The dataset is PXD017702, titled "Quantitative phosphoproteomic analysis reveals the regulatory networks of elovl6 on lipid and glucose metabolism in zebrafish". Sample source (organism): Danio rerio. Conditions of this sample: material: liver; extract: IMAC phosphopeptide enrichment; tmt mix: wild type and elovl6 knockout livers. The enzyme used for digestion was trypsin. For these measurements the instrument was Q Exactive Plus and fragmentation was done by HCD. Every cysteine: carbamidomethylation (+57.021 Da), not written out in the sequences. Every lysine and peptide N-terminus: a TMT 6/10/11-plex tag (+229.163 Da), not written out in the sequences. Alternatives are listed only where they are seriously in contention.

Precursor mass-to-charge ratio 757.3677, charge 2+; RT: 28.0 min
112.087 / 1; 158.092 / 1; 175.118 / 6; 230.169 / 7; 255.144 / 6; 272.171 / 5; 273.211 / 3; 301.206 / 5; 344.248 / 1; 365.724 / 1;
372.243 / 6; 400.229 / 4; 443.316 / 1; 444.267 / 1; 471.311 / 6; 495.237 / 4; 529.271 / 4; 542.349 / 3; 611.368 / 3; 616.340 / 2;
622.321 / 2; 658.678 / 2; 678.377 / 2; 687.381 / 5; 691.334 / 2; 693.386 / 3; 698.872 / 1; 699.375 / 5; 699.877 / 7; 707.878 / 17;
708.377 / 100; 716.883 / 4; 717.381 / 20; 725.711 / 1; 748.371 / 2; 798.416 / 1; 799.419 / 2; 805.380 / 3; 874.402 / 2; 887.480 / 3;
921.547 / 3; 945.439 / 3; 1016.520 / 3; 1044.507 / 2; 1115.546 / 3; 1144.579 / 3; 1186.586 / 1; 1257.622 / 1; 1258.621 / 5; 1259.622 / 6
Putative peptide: AAVAS(ph)FEEQPR (prob. 0.99)
Modifications: phosphorylation on S5
Monoisotopic mass: 1512.7177 Da
Error: +2.1 ppm
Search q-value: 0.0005
Protein match: Drebrin-like b (dbnlb, F1QIB3)
Residues: 346-356
Taxon: Danio rerio
Neutral mass: 1512.721 Da
Stretches of unproven order: F6-E7
What each peak is:
* 112.087 = imm(R-NH3)
* 158.092 = y1-NH3
* 175.118 = y1
* 230.169 = tag ion
* 255.144 = y2-NH3
* 272.171 = y2
* 273.211 = a1
* 301.206 = b1
* 344.248 = a2
* 372.243 = b2
* 400.229 = y3
* 443.316 = a3
* 471.311 = b3
* 529.271 = y4
* 542.349 = b4
* 611.368 = b5-H3PO4
* 691.334 = b5-H2O
* 708.377 = precursor-H3PO4++
* 805.380 = y6
* 874.402 = y7-H3PO4
* 887.480 = b7-H3PO4
* 945.439 = y8-H3PO4
* 1016.520 = b8-H3PO4
* 1044.507 = y9-H3PO4
* 1115.546 = y10-H3PO4
* 1144.579 = b9-H3PO4